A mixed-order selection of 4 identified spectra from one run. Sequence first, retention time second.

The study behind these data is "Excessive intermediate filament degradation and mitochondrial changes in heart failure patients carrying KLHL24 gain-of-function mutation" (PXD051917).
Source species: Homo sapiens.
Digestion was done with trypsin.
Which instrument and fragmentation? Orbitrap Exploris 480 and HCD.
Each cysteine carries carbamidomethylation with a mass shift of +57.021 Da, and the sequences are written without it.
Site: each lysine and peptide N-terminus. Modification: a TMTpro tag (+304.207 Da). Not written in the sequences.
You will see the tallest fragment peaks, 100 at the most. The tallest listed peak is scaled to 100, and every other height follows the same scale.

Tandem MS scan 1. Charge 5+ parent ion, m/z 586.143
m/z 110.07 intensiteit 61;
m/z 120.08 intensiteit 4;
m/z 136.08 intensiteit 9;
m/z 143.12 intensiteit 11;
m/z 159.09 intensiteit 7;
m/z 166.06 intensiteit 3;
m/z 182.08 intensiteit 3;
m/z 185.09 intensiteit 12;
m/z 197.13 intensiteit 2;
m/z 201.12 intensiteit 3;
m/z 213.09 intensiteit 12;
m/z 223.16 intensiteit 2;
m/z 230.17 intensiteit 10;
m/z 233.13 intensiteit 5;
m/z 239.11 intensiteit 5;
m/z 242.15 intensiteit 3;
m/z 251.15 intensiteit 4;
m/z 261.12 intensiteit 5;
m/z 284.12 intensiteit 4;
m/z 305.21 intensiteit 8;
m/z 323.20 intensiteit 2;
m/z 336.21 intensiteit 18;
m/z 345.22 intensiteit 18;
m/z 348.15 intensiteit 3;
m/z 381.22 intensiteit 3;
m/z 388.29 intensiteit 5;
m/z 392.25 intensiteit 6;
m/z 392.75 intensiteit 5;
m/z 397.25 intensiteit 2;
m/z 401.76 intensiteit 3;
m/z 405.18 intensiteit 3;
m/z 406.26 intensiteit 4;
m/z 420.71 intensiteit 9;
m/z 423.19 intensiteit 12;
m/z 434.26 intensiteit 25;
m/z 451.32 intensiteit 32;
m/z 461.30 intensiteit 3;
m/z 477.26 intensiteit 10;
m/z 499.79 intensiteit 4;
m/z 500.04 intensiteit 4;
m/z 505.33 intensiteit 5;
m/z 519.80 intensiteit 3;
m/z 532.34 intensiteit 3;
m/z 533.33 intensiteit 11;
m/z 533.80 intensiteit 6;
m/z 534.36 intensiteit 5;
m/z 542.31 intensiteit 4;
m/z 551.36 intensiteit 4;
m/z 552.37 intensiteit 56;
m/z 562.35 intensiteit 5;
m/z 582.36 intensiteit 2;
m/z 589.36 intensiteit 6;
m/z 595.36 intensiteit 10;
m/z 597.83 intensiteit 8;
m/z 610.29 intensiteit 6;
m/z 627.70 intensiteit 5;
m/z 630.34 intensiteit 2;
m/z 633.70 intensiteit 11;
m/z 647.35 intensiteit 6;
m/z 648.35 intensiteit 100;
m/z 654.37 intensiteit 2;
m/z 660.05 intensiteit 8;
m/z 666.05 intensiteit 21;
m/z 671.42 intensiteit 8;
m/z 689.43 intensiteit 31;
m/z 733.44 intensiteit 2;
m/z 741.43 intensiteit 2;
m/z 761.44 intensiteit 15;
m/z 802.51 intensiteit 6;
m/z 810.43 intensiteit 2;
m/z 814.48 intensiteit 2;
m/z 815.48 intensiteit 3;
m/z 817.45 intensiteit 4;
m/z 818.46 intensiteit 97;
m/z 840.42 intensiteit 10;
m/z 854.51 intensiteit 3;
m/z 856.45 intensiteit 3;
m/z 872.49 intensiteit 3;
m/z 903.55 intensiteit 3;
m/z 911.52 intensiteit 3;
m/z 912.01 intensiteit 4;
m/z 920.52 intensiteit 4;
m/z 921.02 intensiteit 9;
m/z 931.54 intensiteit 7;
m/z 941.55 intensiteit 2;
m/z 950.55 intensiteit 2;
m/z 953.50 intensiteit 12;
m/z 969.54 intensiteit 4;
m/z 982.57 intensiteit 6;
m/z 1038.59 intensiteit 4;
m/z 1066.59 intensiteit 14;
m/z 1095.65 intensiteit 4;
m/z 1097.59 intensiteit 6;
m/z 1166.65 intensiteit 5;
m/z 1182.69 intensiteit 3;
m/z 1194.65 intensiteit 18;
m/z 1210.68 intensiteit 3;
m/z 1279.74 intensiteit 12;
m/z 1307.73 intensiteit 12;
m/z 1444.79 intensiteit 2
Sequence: EVDIGIPDATGRLEILQIHTK [0.99]
Explained peaks: immonium H at 110.07; int PD-CO at 185.09; int PD at 213.09; int IH-CO at 223.16; int HT at 239.11; int LQ at 242.15; int IH at 251.15; int PDA at 284.12; whole tag at 305.21; y(3)-H2O++ at 336.21; y(3)++ at 345.22; y(4)-H2O++ at 392.75; y(4)++ at 401.76; a(1) at 406.26; b(1) at 434.26; y(1) at 451.32; a(2) at 505.33; b(2) at 533.33; y(2)-H2O at 534.36; y(2) at 552.37; y(13)+++ at 595.36; b(3)-H2O at 630.34; y(14)+++ at 633.70; b(3) at 648.35; y(15)+++ at 666.05; y(3)-H2O at 671.42; y(3) at 689.43; a(4) at 733.44; b(4) at 761.44; y(4) at 802.51; b(5) at 818.46; b(6) at 931.54; y(14)-NH3++ at 941.55
Recorded at 114.1 min

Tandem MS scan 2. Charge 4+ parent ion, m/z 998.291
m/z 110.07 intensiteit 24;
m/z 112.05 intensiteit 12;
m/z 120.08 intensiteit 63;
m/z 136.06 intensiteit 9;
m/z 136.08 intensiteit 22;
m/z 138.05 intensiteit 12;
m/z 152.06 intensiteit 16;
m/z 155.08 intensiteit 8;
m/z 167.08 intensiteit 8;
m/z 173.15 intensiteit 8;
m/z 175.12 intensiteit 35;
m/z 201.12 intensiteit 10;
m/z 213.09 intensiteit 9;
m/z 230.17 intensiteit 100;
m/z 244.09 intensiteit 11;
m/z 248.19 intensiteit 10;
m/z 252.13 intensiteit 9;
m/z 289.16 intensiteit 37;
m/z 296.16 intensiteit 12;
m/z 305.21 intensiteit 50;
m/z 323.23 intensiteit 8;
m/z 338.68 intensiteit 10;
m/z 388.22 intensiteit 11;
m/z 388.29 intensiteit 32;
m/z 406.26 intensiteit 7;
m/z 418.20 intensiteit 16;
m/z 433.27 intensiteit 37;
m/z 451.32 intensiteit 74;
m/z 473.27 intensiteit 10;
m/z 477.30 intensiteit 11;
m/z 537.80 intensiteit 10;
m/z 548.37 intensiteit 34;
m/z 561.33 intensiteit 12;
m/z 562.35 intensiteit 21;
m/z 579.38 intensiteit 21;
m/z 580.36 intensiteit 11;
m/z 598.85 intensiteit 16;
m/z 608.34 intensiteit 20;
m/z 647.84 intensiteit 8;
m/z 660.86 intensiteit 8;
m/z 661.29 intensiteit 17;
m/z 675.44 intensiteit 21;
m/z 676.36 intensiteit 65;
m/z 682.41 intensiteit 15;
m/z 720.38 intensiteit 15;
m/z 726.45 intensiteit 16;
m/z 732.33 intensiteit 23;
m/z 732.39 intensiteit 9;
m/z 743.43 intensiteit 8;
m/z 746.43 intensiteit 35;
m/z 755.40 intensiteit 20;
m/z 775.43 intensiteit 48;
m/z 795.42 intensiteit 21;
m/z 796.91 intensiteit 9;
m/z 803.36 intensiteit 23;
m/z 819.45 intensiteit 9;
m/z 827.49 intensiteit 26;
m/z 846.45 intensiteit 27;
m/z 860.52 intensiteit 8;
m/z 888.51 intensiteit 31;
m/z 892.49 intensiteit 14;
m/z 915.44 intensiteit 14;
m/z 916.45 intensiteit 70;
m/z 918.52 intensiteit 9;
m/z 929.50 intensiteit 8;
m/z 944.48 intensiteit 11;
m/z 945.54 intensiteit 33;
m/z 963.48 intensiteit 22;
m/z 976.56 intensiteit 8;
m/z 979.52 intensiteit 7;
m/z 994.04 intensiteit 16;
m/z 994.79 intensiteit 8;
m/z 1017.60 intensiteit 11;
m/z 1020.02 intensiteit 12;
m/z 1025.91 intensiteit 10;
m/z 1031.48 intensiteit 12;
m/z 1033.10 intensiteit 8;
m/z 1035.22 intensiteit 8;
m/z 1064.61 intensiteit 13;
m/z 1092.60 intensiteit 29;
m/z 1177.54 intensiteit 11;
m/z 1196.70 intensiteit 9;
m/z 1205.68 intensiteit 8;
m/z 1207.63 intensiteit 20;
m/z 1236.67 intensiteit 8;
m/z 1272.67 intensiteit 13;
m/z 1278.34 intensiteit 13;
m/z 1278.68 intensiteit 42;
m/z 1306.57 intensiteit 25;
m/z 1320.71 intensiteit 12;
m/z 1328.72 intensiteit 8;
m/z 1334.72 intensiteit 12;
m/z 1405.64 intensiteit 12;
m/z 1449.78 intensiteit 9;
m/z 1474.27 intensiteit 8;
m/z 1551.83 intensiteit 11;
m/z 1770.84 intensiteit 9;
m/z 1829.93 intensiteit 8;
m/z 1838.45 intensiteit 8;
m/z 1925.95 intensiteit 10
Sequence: QQDVLGFLEANKIGFEEKDIAANEENR [0.99]
Explained peaks: immonium F at 120.08; y(1) at 175.12; y(2) at 289.16; whole tag at 305.21; y(3) at 418.20; b(1) at 433.27; b(2) at 561.33; y(5) at 661.29; b(3) at 676.36; y(6) at 732.33; y(10)++ at 732.39; b(4) at 775.43; y(11)++ at 796.91; y(7) at 803.36; a(5) at 860.52; b(5) at 888.51; y(8) at 916.45; b(6) at 945.54; y(14)++ at 963.48; b(12)++ at 976.56; precursor-NH3++++ at 994.04; y(15)++ at 1020.02; y(9) at 1031.48; b(13)++ at 1033.10; a(7) at 1064.61; b(7) at 1092.60; b(8) at 1205.68; y(18)++ at 1328.72; b(9) at 1334.72; y(20)++ at 1449.78; y(22)++ at 1551.83; y(14) at 1925.95
Recorded at 123.4 min

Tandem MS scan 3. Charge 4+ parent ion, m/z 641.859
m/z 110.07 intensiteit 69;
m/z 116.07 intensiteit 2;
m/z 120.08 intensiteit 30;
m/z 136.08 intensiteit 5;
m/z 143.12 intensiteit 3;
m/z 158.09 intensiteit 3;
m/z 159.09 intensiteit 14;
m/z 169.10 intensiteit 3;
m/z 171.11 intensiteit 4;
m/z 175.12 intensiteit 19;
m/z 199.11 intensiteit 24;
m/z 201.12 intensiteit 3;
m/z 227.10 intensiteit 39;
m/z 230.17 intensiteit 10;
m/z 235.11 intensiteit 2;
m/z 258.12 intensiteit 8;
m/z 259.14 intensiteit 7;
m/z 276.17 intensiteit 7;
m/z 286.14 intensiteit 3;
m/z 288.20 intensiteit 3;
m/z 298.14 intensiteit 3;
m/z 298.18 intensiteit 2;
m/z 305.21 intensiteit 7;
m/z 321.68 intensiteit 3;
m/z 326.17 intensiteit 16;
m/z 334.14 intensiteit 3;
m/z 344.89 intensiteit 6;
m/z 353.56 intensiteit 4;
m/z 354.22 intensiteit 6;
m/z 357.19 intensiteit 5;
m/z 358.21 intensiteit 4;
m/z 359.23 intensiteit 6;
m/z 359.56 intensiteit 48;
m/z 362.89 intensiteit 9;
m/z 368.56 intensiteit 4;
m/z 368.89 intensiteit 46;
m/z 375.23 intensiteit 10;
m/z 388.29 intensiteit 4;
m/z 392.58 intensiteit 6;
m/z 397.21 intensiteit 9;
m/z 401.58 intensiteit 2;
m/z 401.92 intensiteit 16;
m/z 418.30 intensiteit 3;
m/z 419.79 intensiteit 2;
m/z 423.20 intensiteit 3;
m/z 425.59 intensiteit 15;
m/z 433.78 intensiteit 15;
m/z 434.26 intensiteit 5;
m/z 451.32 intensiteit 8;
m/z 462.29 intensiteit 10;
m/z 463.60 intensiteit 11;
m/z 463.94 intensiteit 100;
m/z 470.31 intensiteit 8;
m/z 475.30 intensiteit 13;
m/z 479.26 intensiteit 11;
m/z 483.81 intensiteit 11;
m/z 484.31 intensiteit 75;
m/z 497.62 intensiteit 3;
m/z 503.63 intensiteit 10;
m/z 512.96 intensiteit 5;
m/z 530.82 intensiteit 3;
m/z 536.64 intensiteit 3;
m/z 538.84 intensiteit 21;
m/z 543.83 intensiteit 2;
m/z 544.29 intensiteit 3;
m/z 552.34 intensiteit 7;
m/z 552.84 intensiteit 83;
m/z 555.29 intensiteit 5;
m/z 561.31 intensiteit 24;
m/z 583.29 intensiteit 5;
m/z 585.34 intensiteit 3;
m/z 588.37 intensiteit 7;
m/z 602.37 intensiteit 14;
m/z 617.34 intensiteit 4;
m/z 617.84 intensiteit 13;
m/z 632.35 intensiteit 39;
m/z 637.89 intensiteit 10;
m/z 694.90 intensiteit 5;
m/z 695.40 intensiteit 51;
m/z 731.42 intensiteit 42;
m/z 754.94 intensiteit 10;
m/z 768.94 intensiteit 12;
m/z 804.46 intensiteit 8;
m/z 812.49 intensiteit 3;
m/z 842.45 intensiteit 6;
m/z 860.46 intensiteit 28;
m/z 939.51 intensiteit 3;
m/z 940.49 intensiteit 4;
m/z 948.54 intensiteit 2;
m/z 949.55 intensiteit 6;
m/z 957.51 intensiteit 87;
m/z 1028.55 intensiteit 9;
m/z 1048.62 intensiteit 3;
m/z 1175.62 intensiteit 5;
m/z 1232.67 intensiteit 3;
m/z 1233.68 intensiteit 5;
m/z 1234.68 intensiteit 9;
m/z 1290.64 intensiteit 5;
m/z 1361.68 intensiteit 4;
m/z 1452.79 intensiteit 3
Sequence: EKTHVADFAPEVAWVTR [0.99]
Explained peaks: immonium H at 110.07; immonium F at 120.08; int VA-CO at 143.12; y(1)-NH3 at 158.09; immonium W at 159.09; int AP at 169.10; int VA at 171.11; y(1) at 175.12; int PE-CO at 199.11; int VT at 201.12; int PE at 227.10; int AW at 258.12; y(2)-NH3 at 259.14; y(2) at 276.17; int VAD at 286.14; int APE at 298.14; whole tag at 305.21; int PEV at 326.17; int ADF at 334.14; int VAW at 357.19; y(3)-NH3 at 358.21; b(4)+++ at 368.89; y(3) at 375.23; int APEV at 397.21; b(5)+++ at 401.92; int HVAD at 423.20; b(6)+++ at 425.59; b(2)++ at 433.78; b(1) at 434.26; b(7)+++ at 463.94; b(3)-H2O++ at 475.30; y(8)++ at 479.26; b(3)++ at 484.31; b(8)+++ at 512.96; b(9)+++ at 536.64; b(4)-H2O++ at 543.83; y(4)-NH3 at 544.29; b(4)++ at 552.84; y(4) at 561.31; int PEVAW at 583.29; b(5)++ at 602.37; y(5) at 632.35; b(6)++ at 637.89; b(7)++ at 695.40; y(6) at 731.42; b(8)++ at 768.94; b(9)++ at 804.46; y(7)-H2O at 842.45; y(7) at 860.46; y(8)-H2O at 939.51; y(8)-NH3 at 940.49; y(8) at 957.51; y(9) at 1028.55; y(10) at 1175.62; y(11) at 1290.64; y(12) at 1361.68
Recorded at 99.3 min

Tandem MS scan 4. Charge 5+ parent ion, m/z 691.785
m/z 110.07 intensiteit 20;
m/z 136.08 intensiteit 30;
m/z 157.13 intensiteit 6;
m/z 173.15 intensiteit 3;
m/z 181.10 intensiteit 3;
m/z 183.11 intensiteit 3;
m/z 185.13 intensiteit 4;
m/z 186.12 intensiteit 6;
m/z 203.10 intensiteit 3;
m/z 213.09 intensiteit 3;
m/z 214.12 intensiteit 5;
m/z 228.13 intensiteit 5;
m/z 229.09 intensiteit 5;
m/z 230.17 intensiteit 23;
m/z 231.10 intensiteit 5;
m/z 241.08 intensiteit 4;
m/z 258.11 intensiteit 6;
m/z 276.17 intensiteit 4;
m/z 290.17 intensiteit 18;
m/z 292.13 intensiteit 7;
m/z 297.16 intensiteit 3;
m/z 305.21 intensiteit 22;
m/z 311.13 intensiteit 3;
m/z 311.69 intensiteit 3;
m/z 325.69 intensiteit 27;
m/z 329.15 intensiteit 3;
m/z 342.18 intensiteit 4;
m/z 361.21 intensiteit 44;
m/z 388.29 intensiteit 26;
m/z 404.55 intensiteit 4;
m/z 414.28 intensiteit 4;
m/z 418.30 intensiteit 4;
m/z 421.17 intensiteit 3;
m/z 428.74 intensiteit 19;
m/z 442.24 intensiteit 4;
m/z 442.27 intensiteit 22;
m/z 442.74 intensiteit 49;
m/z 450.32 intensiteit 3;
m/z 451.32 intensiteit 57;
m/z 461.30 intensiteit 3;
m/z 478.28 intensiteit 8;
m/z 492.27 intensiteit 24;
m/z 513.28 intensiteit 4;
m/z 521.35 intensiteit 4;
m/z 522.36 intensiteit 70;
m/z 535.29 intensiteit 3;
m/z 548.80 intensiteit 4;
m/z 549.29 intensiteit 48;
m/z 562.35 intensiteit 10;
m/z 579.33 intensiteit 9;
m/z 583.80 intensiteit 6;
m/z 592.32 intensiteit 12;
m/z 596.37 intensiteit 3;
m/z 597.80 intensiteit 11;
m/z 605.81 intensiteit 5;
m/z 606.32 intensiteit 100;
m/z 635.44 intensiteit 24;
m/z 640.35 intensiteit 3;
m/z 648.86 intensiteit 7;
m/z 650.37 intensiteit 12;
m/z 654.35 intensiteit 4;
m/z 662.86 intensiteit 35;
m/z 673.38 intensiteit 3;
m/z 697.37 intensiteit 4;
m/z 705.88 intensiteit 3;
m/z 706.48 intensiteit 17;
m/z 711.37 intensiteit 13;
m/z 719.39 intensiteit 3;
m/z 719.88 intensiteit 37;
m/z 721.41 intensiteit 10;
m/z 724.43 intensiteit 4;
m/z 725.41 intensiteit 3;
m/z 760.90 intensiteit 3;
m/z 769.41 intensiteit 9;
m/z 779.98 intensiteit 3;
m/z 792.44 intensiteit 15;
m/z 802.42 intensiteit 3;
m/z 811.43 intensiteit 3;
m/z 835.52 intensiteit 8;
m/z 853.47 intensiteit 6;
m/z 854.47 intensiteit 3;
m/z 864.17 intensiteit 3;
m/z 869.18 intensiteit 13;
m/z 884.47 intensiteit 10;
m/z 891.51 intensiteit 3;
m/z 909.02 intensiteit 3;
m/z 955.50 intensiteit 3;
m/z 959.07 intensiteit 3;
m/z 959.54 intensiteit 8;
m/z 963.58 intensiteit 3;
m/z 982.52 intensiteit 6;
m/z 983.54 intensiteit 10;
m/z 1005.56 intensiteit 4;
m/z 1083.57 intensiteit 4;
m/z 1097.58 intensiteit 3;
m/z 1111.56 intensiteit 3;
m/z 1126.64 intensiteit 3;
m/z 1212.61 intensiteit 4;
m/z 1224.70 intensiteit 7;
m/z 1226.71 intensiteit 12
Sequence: HHAAYVNNLNVTEEKYQEALAK [0.99]
Explained peaks: immonium H at 110.07; immonium Y at 136.08; int AL-CO at 157.13; int AL at 185.13; int VN-CO at 186.12; int TE-CO at 203.10; int TE-H2O at 213.09; int VN at 214.12; int NL at 228.13; int NN at 229.09; int TE at 231.10; int QE at 258.11; b(2)++ at 290.17; int YQ at 292.13; whole tag at 305.21; int QEA-H2O at 311.13; b(3)++ at 325.69; int QEA at 329.15; int NNL at 342.18; b(4)++ at 361.21; b(8)+++ at 404.55; a(1) at 414.28; int YQE at 421.17; b(9)+++ at 442.24; b(1) at 442.27; b(5)++ at 442.74; y(1) at 451.32; b(6)++ at 492.27; b(11)+++ at 513.28; y(2) at 522.36; b(7)++ at 549.29; int EK at 562.35; b(2) at 579.33; int KY at 596.37; b(8)-NH3++ at 597.80; b(8)++ at 606.32; y(3) at 635.44; b(3) at 650.37; b(9)-NH3++ at 654.35; b(9)++ at 662.86; y(4) at 706.48; b(10)-NH3++ at 711.37; b(10)++ at 719.88; b(4) at 721.41; int KYQ at 724.43; int EKY at 725.41; b(11)-NH3++ at 760.90; b(11)++ at 769.41; y(8)++ at 779.98; int TEEK at 792.44; b(12)-NH3++ at 811.43; y(5) at 835.52; int EKYQ at 853.47; b(5) at 884.47; y(10)++ at 909.02; y(11)++ at 959.54; y(6) at 963.58; b(6) at 983.54; b(7) at 1097.58; y(7) at 1126.64
Recorded at 88.6 min